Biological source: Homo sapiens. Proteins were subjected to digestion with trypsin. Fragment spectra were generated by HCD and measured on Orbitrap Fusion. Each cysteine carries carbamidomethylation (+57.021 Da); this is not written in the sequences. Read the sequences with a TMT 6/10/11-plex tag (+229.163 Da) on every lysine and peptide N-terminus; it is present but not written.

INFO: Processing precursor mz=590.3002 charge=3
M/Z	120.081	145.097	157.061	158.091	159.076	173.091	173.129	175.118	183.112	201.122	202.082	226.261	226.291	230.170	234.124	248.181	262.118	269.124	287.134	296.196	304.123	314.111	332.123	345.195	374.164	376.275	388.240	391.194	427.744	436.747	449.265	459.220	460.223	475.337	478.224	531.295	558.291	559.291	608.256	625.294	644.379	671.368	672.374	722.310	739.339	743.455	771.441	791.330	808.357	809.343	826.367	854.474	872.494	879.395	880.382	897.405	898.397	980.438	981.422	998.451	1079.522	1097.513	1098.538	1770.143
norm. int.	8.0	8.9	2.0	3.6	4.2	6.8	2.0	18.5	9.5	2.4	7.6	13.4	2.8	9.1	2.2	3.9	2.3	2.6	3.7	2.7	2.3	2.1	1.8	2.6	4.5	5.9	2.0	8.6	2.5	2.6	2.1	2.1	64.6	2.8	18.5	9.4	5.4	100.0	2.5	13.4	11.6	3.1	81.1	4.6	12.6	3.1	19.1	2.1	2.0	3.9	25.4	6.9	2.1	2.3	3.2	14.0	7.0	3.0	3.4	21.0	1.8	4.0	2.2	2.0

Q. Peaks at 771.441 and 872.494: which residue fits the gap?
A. The residue mass of threonine (T) is 101.048, which matches the gap of 101.053.

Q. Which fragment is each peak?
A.
ion	m/z
Imm-F	120.08
internal TA-CO	145.10
y1-NH3	158.09
internal AS	159.08
internal TA	173.09
internal VT-CO	173.13
y1	175.12
internal VT-H2O	183.11
internal VT	201.12
internal SN	202.08
tag ion	230.17
internal NF-CO	234.12
internal NF	262.12
y2-NH3	287.13
b1	345.20
y3-NH3	374.16
y3	391.19
b2	460.22
y4	478.22
a3	531.30
b3	559.29
y5	625.29
a4	644.38
b4	672.37
y6-NH3	722.31
y6	739.34
b5	771.44
y7-H2O	808.36
y7-NH3	809.34
y7	826.37
b6-H2O	854.47
b6	872.49
y8-H2O	879.40
y8-NH3	880.38
y8	897.41
y9-H2O	980.44
y9-NH3	981.42
y9	998.45
y10	1097.51

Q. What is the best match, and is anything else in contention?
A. DDVIVTASNFSSER
Confidence: 0.99
Other possibilities: none found

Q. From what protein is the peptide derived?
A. GTP-binding protein 1 (GTPBP1, O00178), residues 345 to 358.